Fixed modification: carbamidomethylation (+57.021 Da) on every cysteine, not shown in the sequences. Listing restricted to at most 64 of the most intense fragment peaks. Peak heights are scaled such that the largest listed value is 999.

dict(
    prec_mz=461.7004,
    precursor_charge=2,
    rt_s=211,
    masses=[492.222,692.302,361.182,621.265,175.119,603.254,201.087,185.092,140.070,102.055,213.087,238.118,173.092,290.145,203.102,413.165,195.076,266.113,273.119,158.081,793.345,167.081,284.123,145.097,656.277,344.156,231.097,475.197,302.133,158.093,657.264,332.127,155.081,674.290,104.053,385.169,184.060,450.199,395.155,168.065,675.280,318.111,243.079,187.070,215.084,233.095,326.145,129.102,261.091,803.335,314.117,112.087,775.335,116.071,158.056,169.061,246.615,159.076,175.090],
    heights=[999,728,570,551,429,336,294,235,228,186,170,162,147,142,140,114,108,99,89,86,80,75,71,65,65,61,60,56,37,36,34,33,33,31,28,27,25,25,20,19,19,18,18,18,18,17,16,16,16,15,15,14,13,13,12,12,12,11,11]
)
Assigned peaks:
y1 +R	175.12
y2 +D	290.15
y3 +A	361.18
y4 +M	492.22
y4²⁺	246.62
y5 +E	621.27
y6 +A	692.30
y7 +T	793.35
b2 +ET	231.10
b3 +A	302.13
y1-NH3	158.09
y2-NH3	273.12
y3-NH3	344.16
y4-NH3	475.20
y5-H2O	603.25
y6-H2O	674.29
y6-NH3	675.28
y7-H2O	775.34
b2-H2O	213.09
b3-H2O	284.12
b4-H2O	413.17
a1	102.06
a2	203.10
TA-CO internal	145.10
TA-H2O internal	155.08
AD-CO internal	159.08
TA internal	173.09
AD internal	187.07
AE internal	201.09
EM-CO internal	233.10
EM-H2O internal	243.08
EM internal	261.09
AEM-H2O internal	314.12
MAD internal	318.11
AEM internal	332.13
M immonium	104.05
R-NH3 immonium	112.09
Peptide: ETAEMADR
Posterior probability: 0.99
Modifications: none | Molecular formula: C35H59N11O16S | Precursor mass error: +0.1 ppm | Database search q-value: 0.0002 | Order taken from the database: none

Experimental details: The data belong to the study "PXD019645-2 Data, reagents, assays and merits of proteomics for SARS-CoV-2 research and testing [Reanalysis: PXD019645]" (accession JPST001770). Peptides were produced with trypsin as the protease. These spectra were measured on Orbitrap Fusion Lumos.